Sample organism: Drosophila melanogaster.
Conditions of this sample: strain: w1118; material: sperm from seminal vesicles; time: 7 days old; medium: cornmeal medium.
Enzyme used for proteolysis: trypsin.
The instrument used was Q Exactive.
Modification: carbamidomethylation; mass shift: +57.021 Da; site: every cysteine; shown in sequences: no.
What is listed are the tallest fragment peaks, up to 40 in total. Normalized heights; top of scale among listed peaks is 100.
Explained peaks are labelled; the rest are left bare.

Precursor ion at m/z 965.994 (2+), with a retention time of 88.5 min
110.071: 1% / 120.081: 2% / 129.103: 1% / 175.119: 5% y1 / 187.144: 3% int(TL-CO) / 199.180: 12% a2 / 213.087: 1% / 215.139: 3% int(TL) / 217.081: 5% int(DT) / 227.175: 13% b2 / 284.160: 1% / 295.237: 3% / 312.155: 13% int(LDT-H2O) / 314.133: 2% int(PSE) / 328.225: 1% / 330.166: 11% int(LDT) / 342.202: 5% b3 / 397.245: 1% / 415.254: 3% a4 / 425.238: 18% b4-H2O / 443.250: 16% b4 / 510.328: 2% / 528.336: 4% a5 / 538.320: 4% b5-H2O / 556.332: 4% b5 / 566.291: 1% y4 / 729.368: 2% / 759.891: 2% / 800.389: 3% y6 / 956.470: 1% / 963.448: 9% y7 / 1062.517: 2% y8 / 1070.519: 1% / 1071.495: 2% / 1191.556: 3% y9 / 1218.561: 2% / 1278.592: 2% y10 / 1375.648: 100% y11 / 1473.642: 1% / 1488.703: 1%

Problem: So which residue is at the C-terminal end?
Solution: Arginine (R).

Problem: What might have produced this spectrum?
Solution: ILDTLPSEVYAYYIDR
Est. probability: 99%
Lower-ranked matches: none